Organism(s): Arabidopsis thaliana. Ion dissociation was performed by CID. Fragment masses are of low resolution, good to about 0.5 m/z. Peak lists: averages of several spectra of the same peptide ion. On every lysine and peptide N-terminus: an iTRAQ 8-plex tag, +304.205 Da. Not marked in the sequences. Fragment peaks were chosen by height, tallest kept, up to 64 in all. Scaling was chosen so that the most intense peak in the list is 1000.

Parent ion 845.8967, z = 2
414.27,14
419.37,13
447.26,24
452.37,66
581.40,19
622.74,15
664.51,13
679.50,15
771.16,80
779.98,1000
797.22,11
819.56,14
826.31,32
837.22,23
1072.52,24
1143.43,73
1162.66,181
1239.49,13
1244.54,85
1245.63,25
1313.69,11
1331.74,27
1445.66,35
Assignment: FEDNFDATSNLN, high
PTMs: only the fixed ones; Elemental formula: C66[13C]7H107N18[15N]O27; Share of listed intensity explained: 21%; From protein: Oxygen-evolving enhancer protein 2-1, chloroplastic (PSBP1, Q42029)
Ions assigned: 447.26 y4, 452.37 b1, 581.40 b2, 1072.52 b6, 1143.43 b7, 1244.54 b8, 1245.63 b8 iso1, 1313.69 b9-H2O, 1331.74 b9, 1445.66 b10